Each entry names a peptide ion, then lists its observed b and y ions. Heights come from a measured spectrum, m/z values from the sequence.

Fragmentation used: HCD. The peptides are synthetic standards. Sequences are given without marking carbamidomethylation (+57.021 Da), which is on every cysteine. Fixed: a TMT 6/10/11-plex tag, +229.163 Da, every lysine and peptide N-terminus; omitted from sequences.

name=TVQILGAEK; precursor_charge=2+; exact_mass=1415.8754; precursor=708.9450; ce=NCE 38
# Ion m/z | I (%) | ion
331.218 | 61 | b1
376.276 | 77 | y1
430.286 | 48 | b2
505.318 | 22 | y2
558.345 | 100 | b3
576.355 | 18 | y3
633.377 | 75 | y4
671.429 | 54 | b4
746.461 | 66 | y5
784.513 | 35 | b5
841.534 | 16 | b6
859.545 | 24 | y6
912.572 | 13 | b7
987.604 | 18 | y7
1041.614 | 11 | b8
1086.672 | 16 | y8

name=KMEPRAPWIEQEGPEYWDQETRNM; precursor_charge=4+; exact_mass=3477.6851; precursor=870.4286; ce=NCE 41
# Ion m/z | I (%) | ion
150.058 | 4 | y1
264.101 | 10 | y2
294.218 | 10 | b1^2
420.202 | 16 | y3
424.259 | 38 | b3^2
485.616 | 19 | b8^3
521.250 | 63 | y4
523.311 | 19 | b9^3
550.836 | 22 | b5^2
566.325 | 62 | b10^3
587.428 | 26 | b1
609.011 | 42 | b11^3
634.881 | 6 | b7^2
650.293 | 28 | y5
652.026 | 20 | b12^3
671.033 | 24 | b13^3
718.469 | 11 | b2
727.921 | 63 | b8^2
778.351 | 100 | y6
784.463 | 37 | b9^2
847.511 | 59 | b3
848.984 | 90 | b10^2
893.378 | 71 | y7
913.013 | 35 | b11^2
977.535 | 52 | b12^2
1006.045 | 39 | b13^2
1079.458 | 56 | y8
1119.093 | 24 | b15^2
1242.521 | 21 | y9
1468.616 | 5 | y11
1525.638 | 6 | y12

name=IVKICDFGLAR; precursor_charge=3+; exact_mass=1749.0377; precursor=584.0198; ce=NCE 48
# Ion m/z | I (%) | ion
175.119 | 95 | y1
246.156 | 13 | y2
343.254 | 63 | b1
359.240 | 5 | y3
400.294 | 39 | b3^2
416.262 | 14 | y4
442.323 | 34 | b2
456.836 | 9 | b4^2
536.851 | 6 | b5^2
563.330 | 100 | y5
594.365 | 55 | b6^2
654.868 | 1 | y9^2
667.899 | 3 | b7^2
678.357 | 8 | y6
696.410 | 4 | b8^2
799.581 | 2 | b3
838.388 | 9 | y7
951.472 | 9 | y8
1187.722 | 1 | b6

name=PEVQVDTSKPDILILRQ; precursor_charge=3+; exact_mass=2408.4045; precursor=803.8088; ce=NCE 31
# Ion m/z | I (%) | ion
456.266 | 17 | b2
555.334 | 8 | b3
683.393 | 8 | b4
721.916 | 42 | b9^2
755.514 | 33 | y6
756.969 | 100 | y11^2
782.461 | 17 | b5
827.956 | 67 | b11^2
897.488 | 50 | b6
941.040 | 25 | b13^2
967.594 | 25 | y8
977.580 | 8 | y15^2
997.582 | 17 | b14^2

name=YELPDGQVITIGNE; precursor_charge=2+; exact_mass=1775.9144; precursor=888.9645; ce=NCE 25
# Ion m/z | I (%) | ion
148.060 | 10 | y1
262.103 | 31 | y2
319.125 | 48 | y3
393.234 | 5 | b1
432.209 | 45 | y4
522.276 | 12 | b2
533.257 | 71 | y5
635.360 | 76 | b3
646.341 | 19 | y6
745.409 | 5 | y7
847.440 | 26 | b5
904.461 | 7 | b6
1032.520 | 100 | b7
1131.588 | 79 | b8
1142.569 | 5 | y11
1244.672 | 90 | b9
1345.720 | 24 | b10
1458.804 | 7 | b11
1515.826 | 7 | b12

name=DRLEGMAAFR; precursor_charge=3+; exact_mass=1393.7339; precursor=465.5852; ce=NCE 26
# Ion m/z | I (%) | ion
175.119 | 7 | y1
251.153 | 3 | b2^2
322.187 | 1 | y2
345.197 | 2 | b1
372.216 | 4 | b4^2
393.224 | 2 | y3
400.727 | 1 | b5^2
464.262 | 5 | y4
466.247 | 100 | b6^2
501.766 | 4 | b7^2
525.779 | 3 | y9^2
537.284 | 12 | b8^2
595.302 | 2 | y5
610.818 | 9 | b9^2
652.324 | 6 | y6
781.366 | 2 | y7
894.450 | 1 | y8
1073.561 | 1 | b8

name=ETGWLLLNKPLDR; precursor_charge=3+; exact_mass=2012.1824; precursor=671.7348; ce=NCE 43
# Ion m/z | I (%) | ion
175.119 | 100 | y1
290.146 | 7 | y2
359.213 | 34 | b1
429.274 | 5 | y5^2
460.260 | 16 | b2
486.295 | 4 | y6^2
500.283 | 44 | y4
517.282 | 47 | b3
542.837 | 6 | y7^2
599.379 | 6 | y8^2
655.922 | 3 | y9^2
703.361 | 72 | b4
748.961 | 3 | y10^2
757.461 | 7 | b9^2
816.445 | 54 | b5
827.996 | 5 | y12^2
857.541 | 6 | y5
920.043 | 8 | b12^2
929.529 | 42 | b6
971.584 | 13 | y6
1042.613 | 7 | b7
1084.668 | 12 | y7
1156.656 | 6 | b8
1197.752 | 11 | y8
1310.836 | 4 | y9

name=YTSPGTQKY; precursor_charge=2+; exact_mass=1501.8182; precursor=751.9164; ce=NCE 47
# Ion m/z | I (%) | ion
393.234 | 100 | b1
494.281 | 61 | b2
539.339 | 32 | y2
581.313 | 42 | b3
667.398 | 12 | y3
735.387 | 13 | b5
768.445 | 8 | y4
825.467 | 9 | y5
836.435 | 7 | b6
922.520 | 23 | y6
964.494 | 3 | b7
1009.552 | 4 | y7

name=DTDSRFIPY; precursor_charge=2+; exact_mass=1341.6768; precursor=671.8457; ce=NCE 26
# Ion m/z | I (%) | ion
279.134 | 38 | y2
345.197 | 9 | b1
392.218 | 1 | y3
402.706 | 12 | b5^2
446.245 | 2 | b2
476.240 | 13 | b6^2
532.782 | 55 | b7^2
561.272 | 98 | b3
581.309 | 12 | b8^2
648.304 | 2 | b4
782.420 | 100 | y6
804.405 | 2 | b5
897.446 | 2 | y7
951.473 | 2 | b6
998.494 | 10 | y8
1064.557 | 14 | b7